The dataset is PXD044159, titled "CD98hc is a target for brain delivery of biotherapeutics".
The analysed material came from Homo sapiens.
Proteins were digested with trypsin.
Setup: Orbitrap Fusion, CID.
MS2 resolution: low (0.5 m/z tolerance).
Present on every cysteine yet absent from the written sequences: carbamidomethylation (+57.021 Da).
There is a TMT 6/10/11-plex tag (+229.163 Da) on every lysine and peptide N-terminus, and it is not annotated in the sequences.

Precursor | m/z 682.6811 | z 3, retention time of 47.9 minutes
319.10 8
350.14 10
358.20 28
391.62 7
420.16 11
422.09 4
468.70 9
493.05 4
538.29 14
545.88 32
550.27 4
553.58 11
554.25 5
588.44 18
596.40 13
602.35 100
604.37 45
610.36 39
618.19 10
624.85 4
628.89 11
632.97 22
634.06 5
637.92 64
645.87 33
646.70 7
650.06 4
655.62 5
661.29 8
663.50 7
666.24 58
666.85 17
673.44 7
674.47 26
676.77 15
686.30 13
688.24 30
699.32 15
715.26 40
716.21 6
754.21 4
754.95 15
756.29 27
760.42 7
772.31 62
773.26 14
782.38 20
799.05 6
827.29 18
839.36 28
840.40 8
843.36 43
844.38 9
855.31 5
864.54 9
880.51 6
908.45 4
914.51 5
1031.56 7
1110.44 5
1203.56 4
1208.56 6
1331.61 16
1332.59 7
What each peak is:
| m/z | ion |
|---|---|
| 319.10 | y3 +SGR |
| 618.19 | y6 +P[Oxidation]GE |
| 715.26 | y7 +P |
| 358.20 | y7^2 |
| 772.31 | y8 +G |
| 843.36 | y9 +A |
| 422.09 | y9^2 |
| 1110.44 | y12 +PGL |
| 604.37 | y13^2 +P |
| 632.97 | y14^2 +G |
| 880.51 | y19^2 |
| 554.25 | b4 |
| 782.38 | b6 +PM |
| 839.36 | b7 +G |
| 420.16 | b7^2 |
| 468.70 | b8^2 +P |
| 545.88 | b10^2 +PG |
| 1203.56 | b11 +L |
| 602.35 | b11^2 |
| 637.92 | b12^2 +A |
| 1331.61 | b13 +G |
| 666.24 | b13^2 |
| 864.54 | b17^2 |
| 628.89 | b12-18^2 |
| 855.31 | b17-18^2 |
| 676.77 | precursor-18^3 |
| 716.21 | y7+i |
| 773.26 | y8+i |
| 840.40 | b7+i |
| 844.38 | y9+i |
| 1332.59 | b13+i |
ID: GPP[Oxidation]GPMGPPGLAGPP[Oxidation]GESGR (45%); or GPPGPM[Oxidation]GPPGLAGPP[Oxidation]GESGR (15%); or GPPGP[Oxidation]MGPPGLAGPP[Oxidation]GESGR (10%)